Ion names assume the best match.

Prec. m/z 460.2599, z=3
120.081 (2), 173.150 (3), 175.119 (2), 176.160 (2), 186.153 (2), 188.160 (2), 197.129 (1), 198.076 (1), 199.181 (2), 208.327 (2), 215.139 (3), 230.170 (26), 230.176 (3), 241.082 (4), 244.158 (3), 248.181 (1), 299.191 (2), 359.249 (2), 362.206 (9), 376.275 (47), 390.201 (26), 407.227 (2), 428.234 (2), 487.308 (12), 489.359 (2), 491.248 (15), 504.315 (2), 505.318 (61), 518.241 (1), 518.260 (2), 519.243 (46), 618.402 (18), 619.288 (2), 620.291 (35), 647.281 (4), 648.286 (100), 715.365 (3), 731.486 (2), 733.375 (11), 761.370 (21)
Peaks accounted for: intact tag = 230.170, y2-H2O^2+ = 244.158, y1-NH3 = 359.249, a1 = 362.206, y1 = 376.275, b1 = 390.201, y2-H2O = 487.308, a2 = 491.248, y2 = 505.318, b2 = 519.243, y3 = 618.402, a3 = 620.291, b3 = 648.286, y4 = 731.486, a4 = 733.375, b4 = 761.370
Suggested sequence: [TMT6plex]-C[Carbamidomethyl]EELLEK[TMT6plex] (0.50); else [TMT6plex]-C[Carbamidomethyl]EELIEK[TMT6plex] (0.50)
Mass alone cannot separate the I and L versions.
Precursor neutral mass: 1377.758 Da

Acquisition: Source organism: Homo sapiens. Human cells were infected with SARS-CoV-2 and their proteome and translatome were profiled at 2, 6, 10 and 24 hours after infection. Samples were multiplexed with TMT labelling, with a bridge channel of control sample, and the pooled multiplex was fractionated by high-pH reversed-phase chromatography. Conditions of this sample: run type: fraction series; material: cells; fraction: 2. The protein sample was treated with trypsin for digestion. Tandem mass spectra were obtained on Q Exactive HF by means of HCD fragmentation.